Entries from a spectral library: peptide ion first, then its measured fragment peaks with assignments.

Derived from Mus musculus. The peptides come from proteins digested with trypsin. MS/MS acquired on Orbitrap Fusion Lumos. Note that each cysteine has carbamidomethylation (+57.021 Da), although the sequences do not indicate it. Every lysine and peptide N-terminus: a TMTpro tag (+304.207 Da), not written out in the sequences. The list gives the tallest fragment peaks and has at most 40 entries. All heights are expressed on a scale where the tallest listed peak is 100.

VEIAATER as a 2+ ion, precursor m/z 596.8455
110.071 5
112.087 2 R-NH3 immonium
136.076 3
158.092 4 y1-NH3
175.119 21 y1
181.580 3
230.113 3 y4-NH3 2+
230.170 7
243.084 3
255.084 24
303.160 4
304.167 9
305.214 7 tag ion
315.160 2
316.169 33
323.225 2
326.146 4
343.198 4
348.257 3
376.252 7
404.282 4 b1
451.320 3
489.336 2
490.338 2
507.247 4
519.246 4
533.325 7 b2
563.324 2
646.408 7 b3
660.367 6 y6
717.443 6 b4
719.444 6
788.481 2 b5
1017.571 5
1019.548 2
1019.563 7
1032.582 17
1036.594 66
1038.568 8
1192.681 100 precursor
How sure: firm

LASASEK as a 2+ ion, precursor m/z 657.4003
110.071 3
173.149 4
175.119 7
230.170 30
232.177 7
305.214 30 tag ion
319.194 5
321.209 100
337.204 11
376.251 10
388.288 4
390.303 22 a1
418.298 31 b1
451.320 21 y1
462.315 4
464.317 4
464.352 4
489.336 21 b2
537.293 4
548.373 4 a3
558.358 3 b3-H2O
576.368 19 b3
580.362 6 y2
619.409 4 a4
629.395 3 b4-H2O
647.405 9 b4
648.352 4
667.394 10 y3
734.437 8 b5
738.432 7 y4
825.464 9 y5
863.479 8 b6
881.492 3
896.501 9 y6
929.508 4
1009.584 4
1084.630 5
1153.657 12
1157.670 52
1158.585 3
How sure: firm

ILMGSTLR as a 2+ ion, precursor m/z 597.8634
110.071 5
120.081 6
136.076 4
155.081 4
158.092 3 y1-NH3
175.119 13 y1
212.103 3
230.170 8
269.124 3
271.176 3 y2-NH3
288.203 3 y2
305.214 9 tag ion
323.225 6
327.130 9
388.288 3
390.304 4 a1
404.283 4
410.167 7
418.298 8 b1
451.320 14
458.268 3 y4-H2O
508.341 7
517.367 5
531.383 7 b2
557.337 2
565.363 3
636.400 3
655.410 9
662.425 4 b3
664.344 2 y6
664.435 6
777.428 5 y7
889.512 3 b6-H2O
965.555 3
1021.575 14
1039.599 100
1065.587 7
1194.720 18 precursor
1525.777 3
1635.743 3
How sure: firm